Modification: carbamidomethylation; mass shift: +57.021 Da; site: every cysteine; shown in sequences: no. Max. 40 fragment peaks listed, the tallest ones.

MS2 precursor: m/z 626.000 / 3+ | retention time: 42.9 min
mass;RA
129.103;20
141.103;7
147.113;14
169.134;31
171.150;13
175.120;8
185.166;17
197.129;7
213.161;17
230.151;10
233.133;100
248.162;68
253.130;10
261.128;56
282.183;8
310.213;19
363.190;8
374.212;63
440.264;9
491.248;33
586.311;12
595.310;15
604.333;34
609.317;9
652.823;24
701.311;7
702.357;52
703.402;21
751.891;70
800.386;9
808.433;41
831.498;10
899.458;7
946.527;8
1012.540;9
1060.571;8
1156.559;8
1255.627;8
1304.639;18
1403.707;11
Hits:
1. M[Oxidation]LIVVDENDKVIGADTK	secure
Molecular formula: C80H138N20O29S
Explained intensity: 84%
Protein match: Isopentenyl-diphosphate delta-isomerase 2 (IDI2, Q9BXS1)
Neutral mass: 1874.978 Da
What each peak is: 147.113 = y1, 248.162 = y2, 363.190 = y3, 491.248 = y5, 604.333 = y6, 703.402 = y7, 831.498 = y8, 946.527 = y9, 1060.571 = y10, 595.310 = y11(2+), 1304.639 = y12, 652.823 = y12(2+), 1403.707 = y13, 702.357 = y13(2+), 751.891 = y14(2+), 808.433 = y15(2+), 261.128 = b2, 374.212 = b3, 129.103 = y1-H2O, 230.151 = y2-H2O, 197.129 = b2-CH4SO, 310.213 = b3-CH4SO, 1156.559 = b10-NH3, 1255.627 = b11-NH3, 233.133 = a2, 185.166 = internal-IV-CO, 213.161 = internal-IV

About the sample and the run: The origin of the sample is Homo sapiens. Fragmentation by HCD.